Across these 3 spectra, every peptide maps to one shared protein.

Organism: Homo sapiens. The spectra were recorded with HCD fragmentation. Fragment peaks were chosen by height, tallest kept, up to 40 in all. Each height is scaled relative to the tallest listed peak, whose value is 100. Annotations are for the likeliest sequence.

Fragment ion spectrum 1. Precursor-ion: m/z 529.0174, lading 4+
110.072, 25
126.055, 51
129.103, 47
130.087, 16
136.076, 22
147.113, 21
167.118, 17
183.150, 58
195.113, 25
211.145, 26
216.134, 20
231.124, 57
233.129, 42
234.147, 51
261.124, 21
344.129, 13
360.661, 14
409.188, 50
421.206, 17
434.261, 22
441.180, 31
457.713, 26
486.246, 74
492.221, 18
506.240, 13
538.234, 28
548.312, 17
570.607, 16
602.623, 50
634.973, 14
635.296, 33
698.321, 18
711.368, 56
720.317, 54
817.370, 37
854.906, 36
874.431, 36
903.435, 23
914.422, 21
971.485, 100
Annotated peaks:
y1	147.113
y2	234.147
y4	434.261
y6	711.368
y7	874.431
y8	971.485
y8++	486.246
y14++	854.906
y15++	903.435
y15+++	602.623
y16+++	634.973
b2	211.145
y1-H2O	129.103
y1-NH3	130.087
y2-H2O	216.134
a2	183.150
internal PP-CO	167.118
internal PP	195.113
internal PY-CO	233.129
internal PY	261.124
internal PMD	344.129
internal YYN	441.180
internal PYYN	538.234
internal PPMDEK	698.321
imm(H)	110.072
imm(Y)	136.076
Possible identities:
  IPPPPMDEKHPYYNSISK	very high

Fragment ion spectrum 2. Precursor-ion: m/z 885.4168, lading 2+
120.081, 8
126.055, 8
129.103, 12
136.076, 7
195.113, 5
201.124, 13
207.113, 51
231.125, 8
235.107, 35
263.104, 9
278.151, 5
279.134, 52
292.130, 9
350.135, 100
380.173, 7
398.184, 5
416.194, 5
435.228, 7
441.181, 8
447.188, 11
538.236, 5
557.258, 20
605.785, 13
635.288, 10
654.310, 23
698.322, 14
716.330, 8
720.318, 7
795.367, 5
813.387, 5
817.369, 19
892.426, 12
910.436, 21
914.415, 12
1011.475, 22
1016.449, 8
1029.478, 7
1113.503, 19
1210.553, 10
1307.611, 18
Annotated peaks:
y2	279.134
y3	416.194
y8	1016.449
y9	1113.503
y9++	557.258
y10	1210.553
y10++	605.785
y11	1307.611
y11++	654.310
b2	235.107
b3	350.135
y3-H2O	398.184
a2	207.113
internal PP	195.113
internal FD	263.104
internal PPMD	441.181
internal PPPMD	538.236
internal PPPPMD	635.288
internal PPMDEK	698.322
imm(F)	120.081
imm(Y)	136.076
Possible identities:
  SFDIPPPPMDEKHPY	very high

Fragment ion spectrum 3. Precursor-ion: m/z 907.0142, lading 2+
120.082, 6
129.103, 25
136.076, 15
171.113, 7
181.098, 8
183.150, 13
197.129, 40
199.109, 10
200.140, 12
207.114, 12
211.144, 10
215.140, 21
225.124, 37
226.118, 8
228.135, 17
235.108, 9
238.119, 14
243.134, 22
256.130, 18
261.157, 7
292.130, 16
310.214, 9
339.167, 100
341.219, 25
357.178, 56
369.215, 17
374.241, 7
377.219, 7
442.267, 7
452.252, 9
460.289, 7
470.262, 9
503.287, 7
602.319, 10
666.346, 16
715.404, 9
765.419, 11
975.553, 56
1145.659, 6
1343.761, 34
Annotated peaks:
y2	261.157
y3	374.241
y4	503.287
y5	666.346
y6	765.419
y8	975.553
y10	1145.659
y12	1343.761
b2	243.134
b3	357.178
b4	470.262
y1-H2O	129.103
b2-H2O	225.124
b3-H2O	339.167
b4-H2O	452.252
a2	215.140
a4	442.267
internal GI	171.113
internal PT-H2O	181.098
internal LP-CO	183.150
internal PT	199.109
internal LN-CO	200.140
internal LP	211.144
internal LN	228.135
internal PTG-H2O	238.119
internal PTG	256.130
internal PIV	310.214
internal LNL	341.219
internal LPTG	369.215
internal PIVYE	602.319
internal PIVYEL	715.404
imm(Y)	136.076
Possible identities:
  ELNLPTGIPIVYELNK	very high

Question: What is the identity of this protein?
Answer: Phosphoglycerate mutase 2 (PGAM2, P15259).

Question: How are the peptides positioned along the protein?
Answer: SFDIPPPPMDEKHPY (118-132), IPPPPMDEKHPYYNSISK (121-138), ELNLPTGIPIVYELNK (207-222).

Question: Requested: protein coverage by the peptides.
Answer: Residues covered: 37; residues in the protein: 253; coverage: 15%.